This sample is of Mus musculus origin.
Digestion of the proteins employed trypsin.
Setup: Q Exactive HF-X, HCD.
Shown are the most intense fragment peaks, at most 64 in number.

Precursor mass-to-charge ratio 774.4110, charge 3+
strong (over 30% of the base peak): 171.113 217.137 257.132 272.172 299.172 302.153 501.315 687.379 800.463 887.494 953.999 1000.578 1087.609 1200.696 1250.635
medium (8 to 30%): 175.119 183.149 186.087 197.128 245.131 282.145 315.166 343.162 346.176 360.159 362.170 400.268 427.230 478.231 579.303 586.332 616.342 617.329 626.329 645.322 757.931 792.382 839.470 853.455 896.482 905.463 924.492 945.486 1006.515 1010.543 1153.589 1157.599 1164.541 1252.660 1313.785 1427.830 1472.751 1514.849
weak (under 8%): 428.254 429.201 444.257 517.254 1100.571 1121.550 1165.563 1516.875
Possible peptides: {"AVMLDNYSNLLSLSLADTKPR": 0.99}
Calculated mass: 2320.2097 Da | Intensity explained: 64% | Cleavages seen: 19 of 20 | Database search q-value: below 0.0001 | Residues whose order the peaks leave open: A1-V2
Identified fragments:
- b2, 171.113
- y1, 175.119
- int. ML-CO, 217.137
- int. ML, 245.131
- y2, 272.172
- b3, 302.153
- int. SNL, 315.166
- int. LDN, 343.162
- int. MLD, 360.159
- y3, 400.268
- int. YSNL, 478.231
- y4, 501.315
- y5, 616.342
- y6, 687.379
- y14²⁺, 757.931
- y7, 800.463
- y15²⁺, 839.470
- y8, 887.494
- y16²⁺, 896.482
- y17-NH3²⁺, 945.486
- y17²⁺, 953.999
- y9, 1000.578
- y18²⁺, 1010.543
- y10, 1087.609
- y11, 1200.696
- y12, 1313.785
- y13, 1427.830
- y14, 1514.849
Likely interfering peptide: QGLPFTIFQGGMPR, 2+, precursor 774.90. Ions: b2 186.087, b3 299.172, y5 517.254, y7 792.382, y8 905.463, y9 1006.515, y10 1153.589, y11 1250.635